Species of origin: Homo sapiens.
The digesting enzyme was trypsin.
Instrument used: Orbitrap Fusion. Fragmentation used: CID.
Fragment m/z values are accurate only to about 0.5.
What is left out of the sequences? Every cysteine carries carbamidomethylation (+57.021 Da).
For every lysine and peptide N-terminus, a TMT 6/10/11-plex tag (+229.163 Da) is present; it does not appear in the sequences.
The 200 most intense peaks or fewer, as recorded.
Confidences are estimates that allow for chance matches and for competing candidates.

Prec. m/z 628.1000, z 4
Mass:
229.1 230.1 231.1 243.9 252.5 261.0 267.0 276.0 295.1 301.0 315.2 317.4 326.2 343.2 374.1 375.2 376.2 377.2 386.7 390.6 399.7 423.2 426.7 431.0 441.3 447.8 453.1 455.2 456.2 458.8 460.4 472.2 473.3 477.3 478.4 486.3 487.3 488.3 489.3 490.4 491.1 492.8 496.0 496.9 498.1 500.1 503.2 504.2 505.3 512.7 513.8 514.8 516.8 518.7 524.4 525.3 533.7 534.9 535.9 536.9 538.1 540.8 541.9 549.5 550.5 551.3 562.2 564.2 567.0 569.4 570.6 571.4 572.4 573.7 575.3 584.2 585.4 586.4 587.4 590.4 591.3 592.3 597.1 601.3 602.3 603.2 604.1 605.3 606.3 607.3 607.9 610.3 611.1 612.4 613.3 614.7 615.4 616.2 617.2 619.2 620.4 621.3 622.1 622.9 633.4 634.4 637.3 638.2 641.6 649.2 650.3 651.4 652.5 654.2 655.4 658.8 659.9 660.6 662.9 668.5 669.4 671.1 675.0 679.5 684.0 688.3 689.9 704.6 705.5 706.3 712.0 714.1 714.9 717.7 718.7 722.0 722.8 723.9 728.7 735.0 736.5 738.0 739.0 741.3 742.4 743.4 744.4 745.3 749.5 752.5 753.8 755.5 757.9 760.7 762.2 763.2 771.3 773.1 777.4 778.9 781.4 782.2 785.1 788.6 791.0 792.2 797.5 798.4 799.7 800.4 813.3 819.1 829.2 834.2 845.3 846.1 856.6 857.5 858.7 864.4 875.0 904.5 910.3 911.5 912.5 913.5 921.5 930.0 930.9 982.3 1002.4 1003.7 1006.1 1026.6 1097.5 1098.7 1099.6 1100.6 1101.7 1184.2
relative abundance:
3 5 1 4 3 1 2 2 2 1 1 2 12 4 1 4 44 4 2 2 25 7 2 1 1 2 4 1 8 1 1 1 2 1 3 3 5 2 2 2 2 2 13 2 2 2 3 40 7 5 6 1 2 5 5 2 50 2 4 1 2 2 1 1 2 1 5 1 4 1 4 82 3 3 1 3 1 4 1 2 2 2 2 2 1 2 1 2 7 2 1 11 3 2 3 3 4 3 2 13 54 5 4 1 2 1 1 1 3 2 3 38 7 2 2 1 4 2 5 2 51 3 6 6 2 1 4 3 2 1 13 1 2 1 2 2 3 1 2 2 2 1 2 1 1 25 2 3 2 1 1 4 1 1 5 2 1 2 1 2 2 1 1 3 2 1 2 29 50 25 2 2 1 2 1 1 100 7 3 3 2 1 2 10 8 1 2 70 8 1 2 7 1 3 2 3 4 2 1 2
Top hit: SQMQHFLQQQIIFFQK (99%)
Mods: only the fixed ones | Share of listed intensity explained: 38% | Backbone bonds with an ion: 6 of 15 | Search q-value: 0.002 | Organism: Homo sapiens | Neutral mass: 2508.371 Da | Order not shown by the fragments: S1-Q10
Assigned peaks:
376.2 y1
504.2 y2
651.4 y3
326.2 y3(2+)
798.4 y4
399.7 y4(2+)
911.5 y5
743.4 b10(2+)
799.7 b11(2+)
856.6 b12(2+)
930.0 b13(2+)
377.2 y1 M+1
505.3 y2 M+1
652.5 y3 M+1